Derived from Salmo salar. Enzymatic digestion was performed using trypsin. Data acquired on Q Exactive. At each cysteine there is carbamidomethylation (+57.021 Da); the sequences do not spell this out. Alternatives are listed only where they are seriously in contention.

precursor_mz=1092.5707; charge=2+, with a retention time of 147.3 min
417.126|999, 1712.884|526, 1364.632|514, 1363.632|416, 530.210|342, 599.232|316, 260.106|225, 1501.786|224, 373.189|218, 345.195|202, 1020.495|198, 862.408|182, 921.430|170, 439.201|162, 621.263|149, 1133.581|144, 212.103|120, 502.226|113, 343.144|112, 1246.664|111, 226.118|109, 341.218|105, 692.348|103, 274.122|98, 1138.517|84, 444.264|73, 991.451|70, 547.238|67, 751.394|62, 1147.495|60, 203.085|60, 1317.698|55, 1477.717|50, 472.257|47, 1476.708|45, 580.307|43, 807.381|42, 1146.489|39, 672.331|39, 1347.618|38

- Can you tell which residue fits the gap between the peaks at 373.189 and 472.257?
  The gap comes to 99.068. The residue that fits is valine (V), residue mass 99.068.

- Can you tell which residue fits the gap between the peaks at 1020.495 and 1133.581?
  The gap comes to 113.086. The residue that fits is leucine or isoleucine (L/I), residue mass 113.084.

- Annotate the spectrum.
  m/z 807.381: y(7)+
m/z 921.430: y(8)+
m/z 1020.495: y(9)+
m/z 1133.581: y(10)+
m/z 1246.664: y(11)+
m/z 1317.698: y(12)+
m/z 1501.786: y(14)+
m/z 751.394: y(14)++
m/z 1712.884: y(16)+
m/z 203.085: b(2)+
m/z 260.106: b(3)+
m/z 373.189: b(4)+
m/z 472.257: b(5)+
m/z 345.195: a(4)+
m/z 444.264: a(5)+
m/z 274.122: internal AMA
m/z 580.307: internal PNPSAL

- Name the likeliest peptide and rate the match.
  AMGLVPNPSALLVNDMLAMAR
Estimated confidence: 99%

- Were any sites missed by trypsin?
  No.

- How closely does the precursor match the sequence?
  Compared with the calculated m/z (1092.5705), the error amounts to +0.2 ppm.

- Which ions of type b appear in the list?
  b2, b3, b4 and b5.

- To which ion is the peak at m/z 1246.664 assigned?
  m/z 1246.664 is identified as y(11)+, representing the last 11 residues (LLVNDMLAMAR), charge 1+.